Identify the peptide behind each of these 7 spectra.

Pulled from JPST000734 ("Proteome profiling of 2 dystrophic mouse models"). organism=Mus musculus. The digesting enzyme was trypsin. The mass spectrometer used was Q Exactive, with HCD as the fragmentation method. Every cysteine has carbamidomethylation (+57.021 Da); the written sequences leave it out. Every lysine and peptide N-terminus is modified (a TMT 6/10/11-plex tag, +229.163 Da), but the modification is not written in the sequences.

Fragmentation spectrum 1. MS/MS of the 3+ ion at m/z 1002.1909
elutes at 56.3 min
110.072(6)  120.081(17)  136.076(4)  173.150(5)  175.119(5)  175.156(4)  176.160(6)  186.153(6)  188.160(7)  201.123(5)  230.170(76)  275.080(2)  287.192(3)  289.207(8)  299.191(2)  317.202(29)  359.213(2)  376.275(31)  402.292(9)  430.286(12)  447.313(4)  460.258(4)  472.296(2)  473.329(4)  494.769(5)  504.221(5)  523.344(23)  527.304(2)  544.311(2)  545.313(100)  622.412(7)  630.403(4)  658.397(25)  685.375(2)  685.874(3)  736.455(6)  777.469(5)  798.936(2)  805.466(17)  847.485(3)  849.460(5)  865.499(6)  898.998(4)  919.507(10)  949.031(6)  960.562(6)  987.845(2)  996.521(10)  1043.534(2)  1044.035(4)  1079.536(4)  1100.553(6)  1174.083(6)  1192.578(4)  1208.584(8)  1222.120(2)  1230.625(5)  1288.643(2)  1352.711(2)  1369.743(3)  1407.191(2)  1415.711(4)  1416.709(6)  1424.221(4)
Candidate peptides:
  SLDLFNCEVTNLNAYRENVFK: 99%
Explained intensity: 82%
Protein match: Acidic leucine-rich nuclear phosphoprotein 32 family member A (Anp32a, O35381)
Species: Mus musculus
Interpreted peaks: b3 545.313, intact tag 230.170, y1 376.275, b1 317.202, b4 658.397, y2 523.344, Imm-F 120.081, b5 805.466, b2 430.286, b6 919.507, p-NH3³⁺ 996.521, a2 402.292, a1 289.207, b8 1208.584, y3 622.412, y4 736.455, y17²⁺ 1174.083, y5 865.499, y16²⁺ 1100.553, a5 777.469, y18²⁺ 1230.625, y12²⁺ 849.460, internal VT 201.123, Imm-Y 136.076, y15²⁺ M+1 1044.035, a4 630.403, y13²⁺ 898.998, b7 1079.536, y9 1369.743, y9²⁺ M+1 685.874, y5-H2O 847.485, internal NC 275.080, y18-NH3²⁺ 1222.120, y9-NH3 1352.711, y15²⁺ 1043.534, b3-H2O 527.304, y9²⁺ 685.375, y11²⁺ 798.936

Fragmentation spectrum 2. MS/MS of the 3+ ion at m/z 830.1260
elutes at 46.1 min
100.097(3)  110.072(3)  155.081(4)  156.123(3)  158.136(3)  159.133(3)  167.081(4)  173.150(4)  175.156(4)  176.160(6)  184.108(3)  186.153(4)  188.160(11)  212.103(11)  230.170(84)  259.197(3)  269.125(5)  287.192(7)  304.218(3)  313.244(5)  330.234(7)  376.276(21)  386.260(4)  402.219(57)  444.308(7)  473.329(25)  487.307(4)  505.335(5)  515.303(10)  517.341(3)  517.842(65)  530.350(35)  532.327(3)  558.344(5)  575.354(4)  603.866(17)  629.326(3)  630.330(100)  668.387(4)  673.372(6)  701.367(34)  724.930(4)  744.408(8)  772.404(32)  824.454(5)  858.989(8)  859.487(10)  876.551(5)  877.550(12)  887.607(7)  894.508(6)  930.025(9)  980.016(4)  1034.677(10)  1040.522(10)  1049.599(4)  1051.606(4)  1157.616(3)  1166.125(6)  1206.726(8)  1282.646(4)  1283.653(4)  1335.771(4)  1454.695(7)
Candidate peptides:
  GDLDAAGPNLEGDFKGPK: 99%
Explained intensity: 85%
Protein match: AHNAK nucleoprotein (Ahnak, E9Q616)
Species: Mus musculus
Interpreted peaks: b4 630.330, intact tag 230.170, y5²⁺ 517.842, b2 402.219, y3 530.350, b5 701.367, b6 772.404, y2 473.329, y1 376.276, y7²⁺ 603.866, internal PN 212.103, b3 515.303, y5 1034.677, y12²⁺ M+1 859.487, b9 1040.522, y14²⁺ 930.025, a6 744.408, y7 1206.726, y12²⁺ 858.989, b13 1454.695, b1 287.192, y4²⁺ 444.308, y4 887.607, a5 673.372, y13²⁺ 894.508, internal GPN 269.125, p-NH3³⁺ 824.454, internal FK 505.335, y8²⁺ 668.387, b15²⁺ 980.016, y8 1335.771, b11 M+1 1283.653, y9²⁺ 724.930, internal GP 155.081, a3 487.307, b11 1282.646, y6²⁺ 575.354, a1 259.197, internal PN-CO 184.108

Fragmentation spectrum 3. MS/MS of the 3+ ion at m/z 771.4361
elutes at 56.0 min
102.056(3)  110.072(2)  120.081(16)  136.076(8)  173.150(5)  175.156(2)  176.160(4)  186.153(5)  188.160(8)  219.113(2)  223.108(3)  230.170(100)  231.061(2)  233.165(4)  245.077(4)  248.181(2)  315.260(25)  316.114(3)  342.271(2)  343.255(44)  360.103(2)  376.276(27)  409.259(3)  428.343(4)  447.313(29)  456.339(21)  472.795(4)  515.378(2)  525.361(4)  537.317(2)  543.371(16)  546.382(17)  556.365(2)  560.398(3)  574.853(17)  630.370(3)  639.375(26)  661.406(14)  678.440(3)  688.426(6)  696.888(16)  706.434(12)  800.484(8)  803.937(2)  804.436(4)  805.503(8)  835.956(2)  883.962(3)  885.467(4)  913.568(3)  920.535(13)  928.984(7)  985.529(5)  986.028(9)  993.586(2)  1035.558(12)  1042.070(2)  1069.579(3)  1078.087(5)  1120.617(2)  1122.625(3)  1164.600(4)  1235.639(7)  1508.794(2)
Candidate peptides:
  LLSYVDDEAFIRDVAK: 99%
Explained intensity: 88%
Interpreted peaks: intact tag 230.170, b1 343.255, y2 447.313, y1 376.276, y9²⁺ 639.375, a1 315.260, b2 456.339, y3 546.382, y8²⁺ 574.853, y10²⁺ 696.888, Imm-F 120.081, b3 543.371, y4 661.406, b6 920.535, b7 1035.558, b4 706.434, y15²⁺ M+1 986.028, Imm-Y 136.076, b5 805.503, y5-NH3 800.484, y14²⁺ 928.984, b9 1235.639, b4-H2O 688.426, y15²⁺ 985.529, b8 1164.600, b3-H2O 525.361, a2 428.343, internal DE 245.077, y13²⁺ 885.467, y12²⁺ M+1 804.436, b13²⁺ 883.962, a4 678.440, y6-NH3 913.568, y9-H2O²⁺ 630.370, Imm-E 102.056, internal DEA 316.114, y5²⁺ 409.259, internal DD 231.061, internal DDE 360.103, y12²⁺ 803.937, a3 515.378, internal AF 219.113

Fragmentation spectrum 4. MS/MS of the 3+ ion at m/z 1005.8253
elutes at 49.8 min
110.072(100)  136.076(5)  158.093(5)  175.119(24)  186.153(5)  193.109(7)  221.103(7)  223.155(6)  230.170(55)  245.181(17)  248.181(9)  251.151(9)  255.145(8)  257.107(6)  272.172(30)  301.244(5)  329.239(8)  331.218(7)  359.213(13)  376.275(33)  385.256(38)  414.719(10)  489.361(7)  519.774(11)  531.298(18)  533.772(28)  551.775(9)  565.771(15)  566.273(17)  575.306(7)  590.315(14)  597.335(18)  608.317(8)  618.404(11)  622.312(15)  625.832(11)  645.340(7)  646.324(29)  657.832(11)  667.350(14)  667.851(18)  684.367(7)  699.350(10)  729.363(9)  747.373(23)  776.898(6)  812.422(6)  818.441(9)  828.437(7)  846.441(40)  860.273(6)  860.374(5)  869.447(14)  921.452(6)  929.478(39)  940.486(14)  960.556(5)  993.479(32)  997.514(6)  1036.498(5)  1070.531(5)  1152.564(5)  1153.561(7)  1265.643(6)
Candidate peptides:
  VSDDTVM[+15.9949]HLATAEALM[+15.9949]EAGQSPDLPR: 99%
Explained intensity: 67%
Protein match: ADP-ribosylhydrolase ARH1 (Adprh, P54923)
Species: Mus musculus
Interpreted peaks: Imm-H 110.072, intact tag 230.170, b6 846.441, b7-CH4SO 929.478, y3 385.256, b7 993.479, y2 272.172, b4 646.324, y1 175.119, b5 747.373, b3 531.298, y5 597.335, b8²⁺ M+1 566.273, b9²⁺ 622.312, b8²⁺ 565.771, y9 940.486, y8 869.447, b10²⁺ 657.832, b11-H2O²⁺ 699.350, b5-H2O 729.363, internal HL 251.151, a6 818.441, y2-NH3 255.145, b1 329.239, y6 684.367, b6-H2O 828.437, y11-CH4SO M+1 1153.561, internal HL-CO 223.155, y7 812.422, y12-CH4SO 1265.643, a1 301.244, y11-CH4SO 1152.564, y1-NH3 158.093

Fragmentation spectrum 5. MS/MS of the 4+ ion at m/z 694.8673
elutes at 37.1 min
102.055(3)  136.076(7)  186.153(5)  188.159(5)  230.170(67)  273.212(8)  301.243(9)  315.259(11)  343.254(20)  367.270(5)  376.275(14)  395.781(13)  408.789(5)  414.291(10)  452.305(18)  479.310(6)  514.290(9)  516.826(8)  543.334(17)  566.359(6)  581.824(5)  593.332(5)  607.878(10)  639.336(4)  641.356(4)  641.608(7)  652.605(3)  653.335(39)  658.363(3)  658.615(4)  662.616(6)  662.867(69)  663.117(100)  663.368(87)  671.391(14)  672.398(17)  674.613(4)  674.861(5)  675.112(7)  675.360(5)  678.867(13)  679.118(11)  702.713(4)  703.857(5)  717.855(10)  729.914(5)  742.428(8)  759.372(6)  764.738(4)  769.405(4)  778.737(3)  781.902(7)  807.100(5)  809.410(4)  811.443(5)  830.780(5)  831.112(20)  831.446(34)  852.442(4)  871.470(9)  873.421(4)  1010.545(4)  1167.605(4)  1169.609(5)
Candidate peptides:
  LAEQAERYDEM[+15.9949]VESM[+15.9949]KK: 99%
Explained intensity: 51%
Protein match: 14-3-3 protein epsilon (Ywhae, P62259)
Species: Mus musculus
Interpreted peaks: y7-NH3²⁺ 663.368, y7-H2O²⁺ 662.867, intact tag 230.170, b9²⁺ 653.335, b1 343.254, b3 543.334, y1 376.275, b4 671.391, p-CH4SO⁴⁺ 678.867, a1 315.259, p-CH4SO⁴⁺ M+1 679.118, b2 414.291, b10²⁺ 717.855, b6 871.470, b7²⁺ 514.290, b5 742.428, Imm-Y 136.076, y2²⁺ 367.270, b7-NH3 1010.545, Imm-E 102.055

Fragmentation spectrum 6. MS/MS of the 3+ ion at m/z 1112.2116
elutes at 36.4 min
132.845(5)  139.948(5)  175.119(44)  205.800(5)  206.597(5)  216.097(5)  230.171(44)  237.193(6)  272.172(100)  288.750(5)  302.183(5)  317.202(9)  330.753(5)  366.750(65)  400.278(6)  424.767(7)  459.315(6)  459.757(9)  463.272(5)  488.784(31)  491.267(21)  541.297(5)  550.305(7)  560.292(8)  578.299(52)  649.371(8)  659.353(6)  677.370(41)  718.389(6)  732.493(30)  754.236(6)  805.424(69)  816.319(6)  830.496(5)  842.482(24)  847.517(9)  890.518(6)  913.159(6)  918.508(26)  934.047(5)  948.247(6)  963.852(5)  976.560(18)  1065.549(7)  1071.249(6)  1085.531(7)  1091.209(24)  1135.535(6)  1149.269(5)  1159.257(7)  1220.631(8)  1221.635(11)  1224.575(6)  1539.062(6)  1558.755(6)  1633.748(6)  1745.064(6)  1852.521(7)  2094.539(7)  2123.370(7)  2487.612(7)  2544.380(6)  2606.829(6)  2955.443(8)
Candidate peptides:
  SSSSVQLM[+15.9949]ESSESTNTTIEDEDTKVR: 90%
Explained intensity: 60%
Protein match: Isoform Alpha KAP of Calcium/calmodulin-dependent protein kinase type II subunit alpha (Camk2a, P11798-2)
Species: Mus musculus
Interpreted peaks: b6 805.424, y4²⁺ 366.750, b4 578.299, y1 175.119, intact tag 230.171, b5 677.370, y6²⁺ 488.784, y4 732.493, b7 918.508, b3 491.267, y6 976.560, y8 M+1 1221.635, b1 317.202, y5 847.517, b4-H2O 560.292, y8 1220.631, a5 649.371, b8 1065.549, a4 550.305, internal TK 459.315, b5-H2O 659.353, y18²⁺ 1135.535, a7 890.518, y5-NH3 830.496, internal TN 216.097, a3 463.272

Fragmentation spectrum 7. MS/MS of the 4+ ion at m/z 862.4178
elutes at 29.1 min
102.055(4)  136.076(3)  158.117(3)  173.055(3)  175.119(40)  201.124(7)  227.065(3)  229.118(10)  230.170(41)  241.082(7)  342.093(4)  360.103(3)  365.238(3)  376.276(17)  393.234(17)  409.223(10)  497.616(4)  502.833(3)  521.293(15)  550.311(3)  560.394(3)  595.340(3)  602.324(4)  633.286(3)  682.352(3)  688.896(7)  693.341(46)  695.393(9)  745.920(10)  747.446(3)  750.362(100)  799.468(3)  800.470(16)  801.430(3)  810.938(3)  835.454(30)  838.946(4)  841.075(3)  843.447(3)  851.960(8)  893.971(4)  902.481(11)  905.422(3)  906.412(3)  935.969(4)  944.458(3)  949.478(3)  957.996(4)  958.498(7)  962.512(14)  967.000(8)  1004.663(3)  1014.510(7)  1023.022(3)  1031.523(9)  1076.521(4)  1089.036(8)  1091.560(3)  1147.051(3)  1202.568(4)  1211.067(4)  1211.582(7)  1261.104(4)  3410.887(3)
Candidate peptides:
  YQGDGIVEDDEETM[+15.9949]ENNEEKKDR: 90%
Explained intensity: 58%
Protein match: Bcl-2-associated transcription factor 1 (Bclaf1, Q8K019)
Species: Mus musculus
Interpreted peaks: b5 750.362, b4 693.341, intact tag 230.170, y1 175.119, b1 393.234, b2 521.293, b7 962.512, internal VE 229.118, y8²⁺ 745.920, internal VE-CO 201.124, y7²⁺ 688.896, internal EDD-H2O 342.093, Imm-E 102.055, y8³⁺ 497.616, internal GD 173.055, internal EDD 360.103, y9-H2O²⁺ 801.430, a1 365.238, y4²⁺ 502.833, b8 1091.560, y4 1004.663, Imm-Y 136.076